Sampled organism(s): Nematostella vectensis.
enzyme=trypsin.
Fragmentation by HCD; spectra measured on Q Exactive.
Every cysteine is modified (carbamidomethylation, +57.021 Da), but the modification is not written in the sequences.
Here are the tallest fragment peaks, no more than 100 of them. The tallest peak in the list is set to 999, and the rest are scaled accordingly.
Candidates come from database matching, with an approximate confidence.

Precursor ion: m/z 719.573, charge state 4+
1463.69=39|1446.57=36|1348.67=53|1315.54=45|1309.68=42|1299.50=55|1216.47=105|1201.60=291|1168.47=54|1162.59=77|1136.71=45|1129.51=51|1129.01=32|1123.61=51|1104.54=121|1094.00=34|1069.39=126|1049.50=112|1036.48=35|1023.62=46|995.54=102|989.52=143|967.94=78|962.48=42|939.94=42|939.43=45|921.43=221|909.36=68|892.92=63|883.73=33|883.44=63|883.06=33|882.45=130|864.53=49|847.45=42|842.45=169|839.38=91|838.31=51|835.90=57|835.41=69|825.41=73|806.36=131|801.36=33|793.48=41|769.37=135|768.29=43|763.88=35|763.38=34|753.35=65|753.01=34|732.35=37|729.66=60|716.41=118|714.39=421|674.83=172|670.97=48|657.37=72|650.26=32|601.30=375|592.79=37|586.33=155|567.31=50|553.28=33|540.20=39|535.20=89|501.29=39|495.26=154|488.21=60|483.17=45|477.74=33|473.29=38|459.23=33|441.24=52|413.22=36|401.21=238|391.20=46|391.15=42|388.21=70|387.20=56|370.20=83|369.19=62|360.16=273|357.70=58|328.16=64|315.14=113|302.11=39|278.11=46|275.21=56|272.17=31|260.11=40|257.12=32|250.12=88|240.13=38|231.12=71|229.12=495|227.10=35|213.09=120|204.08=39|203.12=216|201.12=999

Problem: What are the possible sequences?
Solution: DIMVCAGGHGPMWDFPDFQGAGKPER, probability 0.99

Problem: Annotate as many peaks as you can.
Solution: {"y3": 401.21, "y5": 586.33, "y6": 657.37, "y7": 714.39, "y7^2+": 357.70, "y8": 842.45, "y9": 989.52, "y9^2+": 495.26, "y10": 1104.54, "y11": 1201.60, "y11^2+": 601.30, "y12": 1348.67, "y12^2+": 674.83, "y13": 1463.69, "y13^2+": 732.35, "y16^2+": 939.43, "y17^2+": 967.94, "y18^2+": 1036.48, "y21^2+": 1129.01, "y21^3+": 753.01, "y22^3+": 806.36, "y23^3+": 839.38, "y24^3+": 883.06, "b2": 229.12, "b3": 360.16, "b4": 459.23, "y8-NH3^2+": 413.22, "y11-NH3^2+": 592.79, "a2": 201.12, "int(MV-CO)": 203.12, "int(PD)": 213.09, "int(PE)": 227.10, "int(MV)": 231.12, "int(QGA)": 257.12, "int(VC)": 260.11, "int(WD)": 302.11, "int(MVC)": 391.15, "int(PDFQ)": 488.21, "y21^3+ isotope": 753.35, "y21^2+ isotope": 1129.51}

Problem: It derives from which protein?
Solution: DJ-1/PfpI domain-containing protein (NEMVEDRAFT_v1g231045, A7SWG9), residues 80 to 105.

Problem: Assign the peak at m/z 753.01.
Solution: For m/z 753.01, the assignment is y21^3+: the last 21 residues (AGGHGPMWDFPDFQGAGKPER), charge 3+.